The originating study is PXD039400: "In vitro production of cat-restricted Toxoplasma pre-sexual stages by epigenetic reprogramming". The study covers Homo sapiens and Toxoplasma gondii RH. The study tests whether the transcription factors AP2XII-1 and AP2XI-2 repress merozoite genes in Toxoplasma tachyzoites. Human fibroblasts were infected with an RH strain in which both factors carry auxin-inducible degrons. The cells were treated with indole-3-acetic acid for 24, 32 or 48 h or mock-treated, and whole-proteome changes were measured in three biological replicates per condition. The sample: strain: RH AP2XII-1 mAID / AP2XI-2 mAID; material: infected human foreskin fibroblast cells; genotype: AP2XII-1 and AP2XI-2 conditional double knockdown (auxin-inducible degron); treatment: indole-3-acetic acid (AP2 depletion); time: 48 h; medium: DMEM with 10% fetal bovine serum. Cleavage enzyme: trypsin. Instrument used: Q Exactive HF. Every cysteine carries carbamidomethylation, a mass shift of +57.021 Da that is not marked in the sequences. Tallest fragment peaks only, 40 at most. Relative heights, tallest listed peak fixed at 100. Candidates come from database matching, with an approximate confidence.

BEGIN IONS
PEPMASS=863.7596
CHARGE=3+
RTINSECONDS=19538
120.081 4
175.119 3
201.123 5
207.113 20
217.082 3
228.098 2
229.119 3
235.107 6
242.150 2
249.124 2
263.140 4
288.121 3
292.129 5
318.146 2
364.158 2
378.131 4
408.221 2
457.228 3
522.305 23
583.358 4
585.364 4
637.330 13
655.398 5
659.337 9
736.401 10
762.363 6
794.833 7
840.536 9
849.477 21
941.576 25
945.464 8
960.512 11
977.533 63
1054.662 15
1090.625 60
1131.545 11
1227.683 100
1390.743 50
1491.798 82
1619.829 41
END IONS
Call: SFGSTFDDLQTYHLQLVDFLSR (prob. 99%)
Formula: C118H173N29O37 | Calculated mass: 2588.2547 Da | Explained intensity: 81% | Backbone bonds with an ion: 13 of 21 | From protein: Transcription factor/nuclear export subunit 2 (BN1205_018210, V4Z7M7) | Residues: 1639-1660 | Taxon: Toxoplasma gondii | Order not fixed by the main ion series: S1-F2, S4-L9, F19-S21
Peak labels: 120.081: imm F, 175.119: y1, 201.123: internal LS, 207.113: a2, 229.119: internal DL, 235.107: b2, 242.150: internal LQ, 249.124: internal TF, 292.129: b3, 378.131: internal FDD, 522.305: y4, 637.330: y5, 736.401: y6, 849.477: y7, 960.512: y8-NH3, 977.533: y8, 1090.625: y9, 1227.683: y10, 1390.743: y11, 1491.798: y12, 1619.829: y13